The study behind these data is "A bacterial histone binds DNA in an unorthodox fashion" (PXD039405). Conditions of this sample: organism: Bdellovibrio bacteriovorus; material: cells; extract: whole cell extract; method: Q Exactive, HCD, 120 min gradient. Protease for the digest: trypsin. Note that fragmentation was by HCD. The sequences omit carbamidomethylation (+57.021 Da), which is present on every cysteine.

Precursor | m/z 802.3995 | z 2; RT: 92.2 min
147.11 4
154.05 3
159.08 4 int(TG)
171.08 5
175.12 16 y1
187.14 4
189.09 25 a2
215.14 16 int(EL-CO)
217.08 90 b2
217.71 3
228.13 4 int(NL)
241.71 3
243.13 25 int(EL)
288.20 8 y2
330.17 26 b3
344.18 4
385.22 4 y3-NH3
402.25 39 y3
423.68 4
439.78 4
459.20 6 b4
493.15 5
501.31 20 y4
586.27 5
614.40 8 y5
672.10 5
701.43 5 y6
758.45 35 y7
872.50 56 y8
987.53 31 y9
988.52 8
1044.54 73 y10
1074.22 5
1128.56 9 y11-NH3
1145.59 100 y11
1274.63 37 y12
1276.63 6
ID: SELETGDNGSLVNLR (confidence 0.99)
Chemical formula: C65H110N20O27
Mass error: -0.3 ppm
Explained intensity: 90%
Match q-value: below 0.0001
Neutral mass: 1602.784 Da
Residues whose order the peaks leave open: S1-E2